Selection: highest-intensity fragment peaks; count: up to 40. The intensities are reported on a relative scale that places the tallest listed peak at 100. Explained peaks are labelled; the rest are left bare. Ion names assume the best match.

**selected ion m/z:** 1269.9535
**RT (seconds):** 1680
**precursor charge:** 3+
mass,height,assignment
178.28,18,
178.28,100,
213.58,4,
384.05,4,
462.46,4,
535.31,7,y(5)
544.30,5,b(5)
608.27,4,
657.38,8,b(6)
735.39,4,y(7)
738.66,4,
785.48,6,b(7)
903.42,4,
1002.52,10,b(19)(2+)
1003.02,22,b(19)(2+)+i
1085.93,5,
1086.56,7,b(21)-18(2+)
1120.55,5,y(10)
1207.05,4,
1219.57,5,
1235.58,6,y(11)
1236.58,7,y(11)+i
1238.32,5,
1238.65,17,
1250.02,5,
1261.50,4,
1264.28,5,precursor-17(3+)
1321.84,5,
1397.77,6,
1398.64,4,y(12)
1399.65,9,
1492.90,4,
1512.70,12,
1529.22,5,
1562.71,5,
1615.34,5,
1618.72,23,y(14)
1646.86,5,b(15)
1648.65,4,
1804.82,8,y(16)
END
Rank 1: TLIDTLKPDQGTISYGSNVSVGYYDQEQAELTSSK
Probability: 90%
Competing matches: n/a
Modifications: none
Calculated mass: 3806.8374 Da
Mass error: +0.3 ppm
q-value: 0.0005
Taxon: Bacillus subtilis
Neutral mass: 3806.839 Da
Order not fixed by the main ion series: T1-T5, P8-Y15, G16-V19, S20-V21, G22-Y23, Q26-Q28, A29-E30, L31-K35

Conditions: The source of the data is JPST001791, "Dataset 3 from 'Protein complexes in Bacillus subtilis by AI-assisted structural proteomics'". This one is from Bacillus subtilis subsp. subtilis str. 168. Conditions of this sample: strain: 168; material: cells, soluble proteome; treatment: in-cell crosslinking with DSSO; extract: crosslinked peptides enriched by cation exchange and size exclusion chromatography. The protease used was trypsin. Mass spectrometer: Orbitrap Fusion Lumos.